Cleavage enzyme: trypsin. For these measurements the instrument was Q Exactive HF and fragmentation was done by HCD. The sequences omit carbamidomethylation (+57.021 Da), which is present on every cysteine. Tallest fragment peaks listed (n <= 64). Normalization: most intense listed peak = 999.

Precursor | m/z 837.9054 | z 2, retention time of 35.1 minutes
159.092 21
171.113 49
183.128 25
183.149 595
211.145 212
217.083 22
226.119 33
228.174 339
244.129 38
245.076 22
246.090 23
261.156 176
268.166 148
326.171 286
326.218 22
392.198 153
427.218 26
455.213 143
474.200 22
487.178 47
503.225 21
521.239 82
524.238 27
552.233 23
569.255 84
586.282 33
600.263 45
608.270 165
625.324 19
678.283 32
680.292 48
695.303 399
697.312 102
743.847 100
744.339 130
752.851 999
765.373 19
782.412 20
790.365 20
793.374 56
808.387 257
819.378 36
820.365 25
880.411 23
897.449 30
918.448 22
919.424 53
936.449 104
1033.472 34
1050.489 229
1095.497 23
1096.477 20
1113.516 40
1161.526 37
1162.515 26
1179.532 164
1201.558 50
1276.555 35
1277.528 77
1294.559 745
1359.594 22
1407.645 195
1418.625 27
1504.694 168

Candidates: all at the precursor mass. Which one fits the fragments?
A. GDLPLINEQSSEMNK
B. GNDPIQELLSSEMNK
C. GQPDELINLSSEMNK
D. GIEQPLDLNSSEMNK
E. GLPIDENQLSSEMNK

The answer is E, GLPIDENQLSSEMNK. Looking at matched b and y ions, we get 6 for A, 6 for B, 6 for C, 8 for D and 16 for E.

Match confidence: 0.99
Annotated peaks: 261.156 [y2]; 392.198 [y3]; 521.239 [y4]; 608.270 [y5]; 695.303 [y6]; 808.387 [y7]; 936.449 [y8]; 1050.489 [y9]; 1179.532 [y10]; 1294.559 [y11]; 1407.645 [y12]; 1504.694 [y13]; 752.851 [y13^2+]; 171.113 [b2]; 268.166 [b3]; 625.324 [b6]; 244.129 [y2-NH3]; 503.225 [y4-H2O]; 678.283 [y6-NH3]; 919.424 [y8-NH3]; 1033.472 [y9-NH3]; 1161.526 [y10-H2O]; 1162.515 [y10-NH3]; 1276.555 [y11-H2O]; 1277.528 [y11-NH3]; 743.847 [y13-H2O^2+]; 744.339 [y13-NH3^2+]; 183.149 [internal LP-CO]; 211.145 [internal LP]; 217.083 [internal SE]; 245.076 [internal DE]; 246.090 [internal MN]; 326.171 [internal PID]; 455.213 [internal PIDE]; 487.178 [internal DENQ]; 569.255 [internal PIDEN]; 697.312 [internal PIDENQ]